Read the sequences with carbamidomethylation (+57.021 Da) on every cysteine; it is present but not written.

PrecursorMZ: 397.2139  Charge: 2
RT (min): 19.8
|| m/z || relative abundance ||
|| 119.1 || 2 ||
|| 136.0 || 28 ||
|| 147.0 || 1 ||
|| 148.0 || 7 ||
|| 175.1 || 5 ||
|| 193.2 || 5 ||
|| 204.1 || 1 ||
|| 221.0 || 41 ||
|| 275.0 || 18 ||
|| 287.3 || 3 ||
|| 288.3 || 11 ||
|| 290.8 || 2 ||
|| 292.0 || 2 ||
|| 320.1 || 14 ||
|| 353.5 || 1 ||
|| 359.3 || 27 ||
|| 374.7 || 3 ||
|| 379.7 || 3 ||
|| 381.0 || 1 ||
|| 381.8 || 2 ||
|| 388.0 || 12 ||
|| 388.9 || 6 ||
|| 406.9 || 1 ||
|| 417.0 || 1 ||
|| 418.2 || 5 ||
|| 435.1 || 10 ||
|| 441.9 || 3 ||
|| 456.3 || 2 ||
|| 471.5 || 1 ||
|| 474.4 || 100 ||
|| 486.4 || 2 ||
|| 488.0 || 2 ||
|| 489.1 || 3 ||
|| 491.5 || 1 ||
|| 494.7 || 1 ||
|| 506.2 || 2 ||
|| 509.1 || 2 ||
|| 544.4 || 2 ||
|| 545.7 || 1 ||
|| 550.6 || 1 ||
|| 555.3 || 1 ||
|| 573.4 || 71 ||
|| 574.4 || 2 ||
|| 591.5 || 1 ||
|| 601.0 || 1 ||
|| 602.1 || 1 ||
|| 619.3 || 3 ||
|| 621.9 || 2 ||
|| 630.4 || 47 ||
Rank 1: YGVDAIR
Confidence: probable, 90%
Competing matches: YGVDALR (outside chance, 10%)
I/L variants: identical fragment masses.
Calculated monoisotopic mass: 792.4130 Da
Backbone bonds with an ion: 6 of 6
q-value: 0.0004
Order not shown by the fragments: none
Peaks accounted for for the first candidate: 175.1 y1 | 288.3 y2 | 359.3 y3 | 474.4 y4 | 573.4 y5 | 287.3 y5++ | 630.4 y6 | 221.0 b2 | 320.1 b3 | 435.1 b4 | 619.3 b6 | 193.2 a2 | 388.0 precursor-H2O++ | 574.4 y5 iso1

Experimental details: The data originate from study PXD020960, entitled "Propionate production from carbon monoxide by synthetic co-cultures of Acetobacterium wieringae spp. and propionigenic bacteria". Species in the dataset: Acetobacterium wieringae and Anaerotignum neopropionicum DSM 3847. Experimental condition: strain: Acetobacterium wieringae strain JM + Anaerotignum neopropionicum DSM 3847; material: cell pellet; treatment: carbon monoxide with 20 mM acetate; medium: basal medium with 1 mM formate, 0.1 g/L yeast extract, 20 mM acetate, CO/N2/CO2 (50:30:20) headspace; time: day 15; extract: SDS lysate, in-gel trypsin digest; fraction: gel slice 1. The proteins had been digested by trypsin. Acquired on LTQ Orbitrap with CID. The fragment scans are low resolution (about ±0.5 m/z).